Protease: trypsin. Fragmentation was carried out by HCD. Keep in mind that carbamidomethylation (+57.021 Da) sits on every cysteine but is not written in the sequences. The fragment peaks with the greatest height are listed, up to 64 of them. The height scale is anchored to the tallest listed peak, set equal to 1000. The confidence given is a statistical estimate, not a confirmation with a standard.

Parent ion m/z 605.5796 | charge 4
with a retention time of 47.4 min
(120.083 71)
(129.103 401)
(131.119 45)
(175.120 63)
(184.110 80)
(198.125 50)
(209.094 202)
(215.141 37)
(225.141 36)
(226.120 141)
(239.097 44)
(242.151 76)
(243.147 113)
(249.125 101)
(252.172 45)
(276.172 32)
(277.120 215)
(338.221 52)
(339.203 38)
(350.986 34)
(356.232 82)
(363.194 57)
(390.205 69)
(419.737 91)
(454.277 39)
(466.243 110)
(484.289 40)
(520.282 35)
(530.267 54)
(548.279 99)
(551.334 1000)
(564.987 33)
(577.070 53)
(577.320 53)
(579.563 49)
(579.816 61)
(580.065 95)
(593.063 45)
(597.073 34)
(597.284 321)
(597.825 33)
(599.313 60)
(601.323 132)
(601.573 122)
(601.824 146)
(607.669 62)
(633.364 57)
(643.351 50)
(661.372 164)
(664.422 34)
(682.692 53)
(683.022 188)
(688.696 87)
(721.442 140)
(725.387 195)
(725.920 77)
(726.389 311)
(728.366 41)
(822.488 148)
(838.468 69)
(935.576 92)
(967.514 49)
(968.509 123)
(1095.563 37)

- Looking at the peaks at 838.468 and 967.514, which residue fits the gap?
  The distance between the peaks is 129.046, which fits the residue mass of glutamate (E), 129.043.

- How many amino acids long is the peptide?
  19 amino acid residues.

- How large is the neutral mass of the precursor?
  By the relation M = (m/z − 1.00728) × 4, M is 2418.289 Da.

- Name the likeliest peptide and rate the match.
  NKLQDENQKLLQELKMYQR - 99%

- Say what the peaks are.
  175.12	y1
466.24	y3
597.28	y4
725.39	y5
363.19	y5²⁺
838.47	y6
419.74	y6²⁺
967.51	y7
1095.56	y8
661.37	y10²⁺
607.67	y14³⁺
968.51	y15²⁺
688.70	y16³⁺
726.39	y17³⁺
577.07	y18⁴⁺
243.15	b2
356.23	b3
484.29	b4
599.31	b5
728.37	b6
226.12	b2-NH3
338.22	b3-H2O
339.20	b3-NH3
601.32	precursor-NH3⁴⁺
577.32	y18⁴⁺ M+1
601.57	precursor-NH3⁴⁺ M+1
601.82	precursor-NH3⁴⁺ M+2